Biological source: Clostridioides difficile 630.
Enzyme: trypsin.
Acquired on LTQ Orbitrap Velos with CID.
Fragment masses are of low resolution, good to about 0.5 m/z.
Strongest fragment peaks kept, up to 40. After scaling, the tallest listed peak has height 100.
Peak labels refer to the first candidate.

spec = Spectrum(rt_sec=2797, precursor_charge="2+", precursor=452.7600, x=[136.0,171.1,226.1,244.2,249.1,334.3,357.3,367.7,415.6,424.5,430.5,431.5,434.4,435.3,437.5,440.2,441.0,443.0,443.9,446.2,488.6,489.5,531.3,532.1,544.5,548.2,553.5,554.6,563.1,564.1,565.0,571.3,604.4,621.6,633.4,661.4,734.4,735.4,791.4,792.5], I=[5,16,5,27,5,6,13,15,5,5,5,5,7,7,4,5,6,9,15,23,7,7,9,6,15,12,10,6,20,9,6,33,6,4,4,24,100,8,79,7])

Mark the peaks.
136.0 = imm Y, 171.1 = b2, 226.1 = y2-H2O, 244.2 = y2, 334.3 = b3, 357.3 = y3, 367.7 = y6^2+, 443.9 = prec-H2O^2+, 548.2 = b5, 571.3 = y5, 633.4 = a6, 661.4 = b6, 734.4 = y6, 735.4 = y6 13C, 791.4 = y7, 792.5 = y7 13C

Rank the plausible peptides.
1. LGYDVLPK - 99%

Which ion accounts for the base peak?
At m/z 734.4 the ion is y6, which denotes the last 6 residues (YDVLPK), charge 1+.

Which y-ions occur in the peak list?
y2, y3, y5, y6 and y7.